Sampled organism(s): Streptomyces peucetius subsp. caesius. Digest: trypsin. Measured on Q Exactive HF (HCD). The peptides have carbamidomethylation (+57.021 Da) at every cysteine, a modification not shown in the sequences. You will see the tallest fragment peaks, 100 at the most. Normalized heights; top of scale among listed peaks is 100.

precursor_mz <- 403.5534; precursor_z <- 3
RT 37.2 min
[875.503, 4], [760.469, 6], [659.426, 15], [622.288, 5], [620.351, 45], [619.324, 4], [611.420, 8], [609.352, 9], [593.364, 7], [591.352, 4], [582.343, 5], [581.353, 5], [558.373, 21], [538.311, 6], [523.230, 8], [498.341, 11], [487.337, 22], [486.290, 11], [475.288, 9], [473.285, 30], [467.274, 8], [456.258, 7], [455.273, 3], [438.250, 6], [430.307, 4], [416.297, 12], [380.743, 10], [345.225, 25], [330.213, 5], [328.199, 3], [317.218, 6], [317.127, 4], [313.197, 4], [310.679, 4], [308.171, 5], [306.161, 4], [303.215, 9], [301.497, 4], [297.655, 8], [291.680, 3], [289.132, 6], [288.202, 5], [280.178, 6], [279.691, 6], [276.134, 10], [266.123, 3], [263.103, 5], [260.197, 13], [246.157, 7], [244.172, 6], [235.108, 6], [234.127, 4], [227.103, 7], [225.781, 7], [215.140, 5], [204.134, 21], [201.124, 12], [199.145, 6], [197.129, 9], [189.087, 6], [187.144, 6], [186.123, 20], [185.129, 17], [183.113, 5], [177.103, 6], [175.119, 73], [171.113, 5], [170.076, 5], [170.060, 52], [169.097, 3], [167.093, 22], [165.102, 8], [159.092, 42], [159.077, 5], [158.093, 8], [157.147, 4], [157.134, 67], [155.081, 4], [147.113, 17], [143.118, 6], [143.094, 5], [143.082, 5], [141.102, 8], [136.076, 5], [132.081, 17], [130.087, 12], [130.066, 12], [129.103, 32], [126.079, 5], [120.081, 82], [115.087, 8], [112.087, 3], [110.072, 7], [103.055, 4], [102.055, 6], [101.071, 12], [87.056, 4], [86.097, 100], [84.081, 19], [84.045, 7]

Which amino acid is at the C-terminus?
That is arginine (R).

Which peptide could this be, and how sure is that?
1. WFDTTAAIKR	99%

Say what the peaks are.
- 84.081: imm K-NH3
- 86.097: imm L/I
- 112.087: imm R-NH3
- 120.081: imm F
- 158.093: y1-NH3
- 159.092: imm W
- 175.119: y1
- 244.172: y4++
- 279.691: y5++
- 303.215: y2
- 306.161: a2
- 330.213: y6++
- 380.743: y7++
- 416.297: y3
- 438.250: y8++
- 487.337: y4
- 558.373: y5
- 659.426: y6
- 760.469: y7
- 875.503: y8